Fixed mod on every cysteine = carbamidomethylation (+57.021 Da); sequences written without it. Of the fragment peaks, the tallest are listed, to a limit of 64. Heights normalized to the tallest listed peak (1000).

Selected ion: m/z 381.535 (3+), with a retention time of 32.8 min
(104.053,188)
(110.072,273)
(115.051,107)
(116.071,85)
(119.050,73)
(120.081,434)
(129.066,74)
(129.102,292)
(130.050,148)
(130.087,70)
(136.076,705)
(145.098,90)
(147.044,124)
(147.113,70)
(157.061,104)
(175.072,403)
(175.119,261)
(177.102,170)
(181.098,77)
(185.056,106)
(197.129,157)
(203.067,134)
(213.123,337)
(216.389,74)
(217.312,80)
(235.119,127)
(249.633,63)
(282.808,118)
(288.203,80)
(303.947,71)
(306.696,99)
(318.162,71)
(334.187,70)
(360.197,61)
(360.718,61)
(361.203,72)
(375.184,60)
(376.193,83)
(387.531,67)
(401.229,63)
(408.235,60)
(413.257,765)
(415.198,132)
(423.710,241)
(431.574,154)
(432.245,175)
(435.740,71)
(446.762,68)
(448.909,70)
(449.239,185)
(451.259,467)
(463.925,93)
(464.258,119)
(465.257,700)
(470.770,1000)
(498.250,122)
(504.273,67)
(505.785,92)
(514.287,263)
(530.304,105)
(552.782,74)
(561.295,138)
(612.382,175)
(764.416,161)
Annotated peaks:
470.770,y8(2+)
413.257,y7(2+)
175.072,a2
514.287,y9(2+)
175.119,y1
612.382,y5
203.067,b2
185.056,b2-18
306.696,y5(2+)
288.203,y2
Leading candidate: DSDGRPQVIR
Conf.: 99%
Molecular formula: C46H79N17O17
Calculated mass: 1141.5840 Da
Intensity explained: 29%
Bond coverage: 6 of 9
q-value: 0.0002
Precursor neutral mass: 1141.583 Da

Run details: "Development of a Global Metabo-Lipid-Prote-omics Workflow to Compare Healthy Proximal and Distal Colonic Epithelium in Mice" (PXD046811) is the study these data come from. The sample material stems from Mus musculus. The sample: genotype: wild type; health: healthy. Proteins were proteolysed with trypsin. MS2 spectra: HCD, acquired on Q Exactive HF-X.